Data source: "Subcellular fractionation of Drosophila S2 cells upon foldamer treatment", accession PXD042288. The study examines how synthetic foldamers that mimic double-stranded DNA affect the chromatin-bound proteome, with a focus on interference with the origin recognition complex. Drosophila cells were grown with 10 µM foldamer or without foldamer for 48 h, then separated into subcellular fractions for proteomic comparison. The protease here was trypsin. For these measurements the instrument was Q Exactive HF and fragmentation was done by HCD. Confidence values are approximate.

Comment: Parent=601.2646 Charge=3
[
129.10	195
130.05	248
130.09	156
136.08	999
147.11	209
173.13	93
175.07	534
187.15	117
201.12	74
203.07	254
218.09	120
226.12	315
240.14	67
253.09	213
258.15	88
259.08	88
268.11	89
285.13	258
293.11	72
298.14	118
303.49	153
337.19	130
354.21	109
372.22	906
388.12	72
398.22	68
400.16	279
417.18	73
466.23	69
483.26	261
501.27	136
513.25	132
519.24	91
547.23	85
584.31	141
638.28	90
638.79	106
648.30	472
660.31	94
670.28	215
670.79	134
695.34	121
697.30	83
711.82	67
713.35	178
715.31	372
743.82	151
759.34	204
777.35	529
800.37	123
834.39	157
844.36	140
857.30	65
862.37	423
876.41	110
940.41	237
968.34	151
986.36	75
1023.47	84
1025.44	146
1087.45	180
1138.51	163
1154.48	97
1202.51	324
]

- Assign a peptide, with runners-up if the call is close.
  DSLFHDFYEM(+15.99)EPQK [0.99]

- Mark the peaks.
  147.11: y1, 372.22: y3, 501.27: y4, 648.30: y5, 777.35: y6, 940.41: y7, 1202.51: y9, 670.28: y10^2, 743.82: y11^2, 800.37: y12^2, 203.07: b2, 715.31: b6, 862.37: b7, 1025.44: b8, 1154.48: b9, 129.10: y1-18, 130.09: y1-17, 258.15: y2-17, 354.21: y3-18, 483.26: y4-18, 584.31: y5-64, 713.35: y6-64, 759.34: y6-18, 876.41: y7-64, 1138.51: y9-64, 638.28: y10-64^2, 711.82: y11-64^2, 298.14: b3-18, 697.30: b6-18, 844.36: b7-18, 175.07: a2, 173.13: internal SL-28, 201.12: internal SL, 226.12: internal PQ, 253.09: internal HD, 285.13: internal FH, 293.11: internal YE, 398.22: internal LFH, 400.16: internal FHD, 513.25: internal LFHD, 547.23: internal FHDF, 136.08: Imm-Y